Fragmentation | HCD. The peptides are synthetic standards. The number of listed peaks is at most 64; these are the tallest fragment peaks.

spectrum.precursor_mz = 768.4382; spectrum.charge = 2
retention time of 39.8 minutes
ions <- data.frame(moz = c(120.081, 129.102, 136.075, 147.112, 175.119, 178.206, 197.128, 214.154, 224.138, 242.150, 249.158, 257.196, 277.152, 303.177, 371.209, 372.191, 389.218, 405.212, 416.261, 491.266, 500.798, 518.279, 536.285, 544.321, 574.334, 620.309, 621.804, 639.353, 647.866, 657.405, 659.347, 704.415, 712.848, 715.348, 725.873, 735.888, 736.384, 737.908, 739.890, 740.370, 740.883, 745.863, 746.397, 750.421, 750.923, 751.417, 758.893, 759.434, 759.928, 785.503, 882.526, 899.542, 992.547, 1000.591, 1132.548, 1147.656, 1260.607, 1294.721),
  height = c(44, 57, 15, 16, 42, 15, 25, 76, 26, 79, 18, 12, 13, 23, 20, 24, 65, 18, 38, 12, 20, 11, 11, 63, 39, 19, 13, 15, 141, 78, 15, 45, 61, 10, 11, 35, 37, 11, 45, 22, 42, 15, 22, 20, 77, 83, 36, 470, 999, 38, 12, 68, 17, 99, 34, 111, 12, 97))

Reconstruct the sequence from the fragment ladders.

The 2+ precursor at m/z 768.4382 corresponds to a neutral mass of 1534.862 Da.

y series, C-terminal end first, starting from the mass of water plus a proton (19.018):
y1 175.119: +156.101 = R
y2 303.177: +128.058 = Q
y3 416.261: +113.084 = L/I
y4 544.321: +128.060 = Q
y5 657.405: +113.084 = L/I
y6 785.503: +128.098 = K
y7 899.542: +114.039 = N
y8 1000.591: +101.049 = T
y9 1147.656: +147.065 = F
y10 1294.721: +147.065 = F
Subtract the last y ion from the whole peptide (MH+): 241.15 = a gap, perhaps L/I + Q

With a proton (1.007) as the starting point, the b ladder from the N-terminus reads:
b2 242.150: +241.143 = a gap, perhaps L/I + Q
b3 389.218: +147.068 = F
b4 536.285: +147.067 = F
b(n) 992.547: +456.262 = an unresolved gap

Putting the steps together: [241.143]FFTNKLQLQR. This is not a full sequence. Read L as L or I.

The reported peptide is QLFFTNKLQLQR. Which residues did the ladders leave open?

241.143: QL, 241.143 by calculation
Whole peptide: calculated 1534.862 Da, measured 1534.862.

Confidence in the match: very strong, 99%
Ions assigned: {"120.081": "F immonium", "175.119": "y_1", "214.154": "a_2", "224.138": "b_2-H2O", "242.150": "b_2", "303.177": "y_2", "371.209": "b_3-H2O", "372.191": "b_3-NH3", "389.218": "b_3", "416.261": "y_3", "500.798": "y_8 2+", "518.279": "b_4-H2O", "536.285": "b_4", "544.321": "y_4", "574.334": "y_9 2+", "620.309": "b_5-NH3", "639.353": "y_10-NH3 2+", "647.866": "y_10 2+", "657.405": "y_5", "704.415": "y_11 2+", "759.434": "precursor-H2O 2+", "759.928": "precursor-NH3 2+", "785.503": "y_6", "882.526": "y_7-NH3", "899.542": "y_7", "992.547": "b_8", "1000.591": "y_8", "1147.656": "y_9", "1294.721": "y_10"}